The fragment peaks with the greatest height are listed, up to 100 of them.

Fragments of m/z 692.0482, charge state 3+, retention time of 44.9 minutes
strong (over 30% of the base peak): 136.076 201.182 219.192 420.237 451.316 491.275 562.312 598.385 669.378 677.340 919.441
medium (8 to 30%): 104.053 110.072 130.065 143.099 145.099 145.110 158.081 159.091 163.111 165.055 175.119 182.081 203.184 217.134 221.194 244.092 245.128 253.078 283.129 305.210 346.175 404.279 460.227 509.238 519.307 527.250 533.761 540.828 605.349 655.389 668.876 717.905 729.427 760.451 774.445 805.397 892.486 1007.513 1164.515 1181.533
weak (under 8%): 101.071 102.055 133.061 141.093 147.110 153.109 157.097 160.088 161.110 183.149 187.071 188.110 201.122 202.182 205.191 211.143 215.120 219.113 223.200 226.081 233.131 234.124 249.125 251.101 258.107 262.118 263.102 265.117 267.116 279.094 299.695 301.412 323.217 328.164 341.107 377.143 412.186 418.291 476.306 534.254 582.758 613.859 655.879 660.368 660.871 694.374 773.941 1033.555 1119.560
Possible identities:
1) (+304.21)-VDK(+304.21)EEQPLPFTY (0.99)
Modifications: an iTRAQ 8-plex tag on the N-terminus and an iTRAQ 8-plex tag on K3
Formula: C82[13C]14H148N20[15N]2O28
Calculated monoisotopic mass: 2073.1244 Da
Precursor error: -0.8 ppm
Share of listed intensity explained: 30%
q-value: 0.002
Neutral mass: 2073.123 Da
Peptide ends: one end was not made by the enzyme
Residues whose order the peaks leave open: P9-F10
Marked peaks: imm Q 101.071 | imm E 102.055 | imm Y 136.076 | y1 182.081 | y2-18 265.117 | y2 283.129 | whole tag 305.210 | internal-PFT-18 328.164 | internal-PFT 346.175 | b1 404.279 | y3-18 412.186 | b3(2+) 476.306 | y4-18 509.238 | b2 519.307 | y4 527.250 | b4(2+) 540.828 | b5(2+) 605.349 | b6-18(2+) 660.368 | b6-17(2+) 660.871 | b6(2+) 669.378 | b7(2+) 717.905 | b8(2+) 774.445

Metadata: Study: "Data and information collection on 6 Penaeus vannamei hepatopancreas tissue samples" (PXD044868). Material from Penaeus vannamei was analysed. Experimental condition: material: hepatopancreas; treatment: white spot syndrome virus infection; time: 12 h post infection. Cleaved with trypsin. The mass spectrometer used for acquisition was Q Exactive HF.